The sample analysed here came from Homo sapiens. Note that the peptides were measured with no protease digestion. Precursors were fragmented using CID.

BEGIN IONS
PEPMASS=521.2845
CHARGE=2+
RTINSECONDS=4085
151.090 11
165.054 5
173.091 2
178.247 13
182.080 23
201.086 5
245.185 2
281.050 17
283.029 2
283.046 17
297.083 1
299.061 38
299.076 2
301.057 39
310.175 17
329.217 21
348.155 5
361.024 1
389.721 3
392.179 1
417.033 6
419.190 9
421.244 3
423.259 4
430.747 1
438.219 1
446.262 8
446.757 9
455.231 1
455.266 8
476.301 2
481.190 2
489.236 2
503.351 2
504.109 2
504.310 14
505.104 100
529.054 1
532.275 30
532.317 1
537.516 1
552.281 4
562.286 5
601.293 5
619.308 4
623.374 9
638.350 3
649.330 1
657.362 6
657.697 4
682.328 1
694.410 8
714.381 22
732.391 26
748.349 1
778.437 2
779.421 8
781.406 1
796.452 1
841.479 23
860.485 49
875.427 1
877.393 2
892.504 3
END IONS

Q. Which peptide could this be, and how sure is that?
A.
* AEFAISIKY - near certain

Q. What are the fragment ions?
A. y1 +Y at 182.080, y2 +K at 310.175, y3 +I at 423.259, y5 +IS at 623.374, y6 +A at 694.410, y7 +F at 841.479, y7++ at 421.244, b2 +AE at 201.086, b3 +F at 348.155, b4 +A at 419.190, b5 +I at 532.275, b6 +S at 619.308, b7 +I at 732.391, b8 +K at 860.485, b8++ at 430.747, b6-H2O at 601.293, b7-H2O at 714.381, a2 at 173.091, SIK internal at 329.217

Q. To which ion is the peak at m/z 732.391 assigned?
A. m/z 732.391 is b7: the first 7 residues (AEFAISI), charge 1+.

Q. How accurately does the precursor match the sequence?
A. The m/z should be 521.2844 in theory, so the error is +0.2 ppm.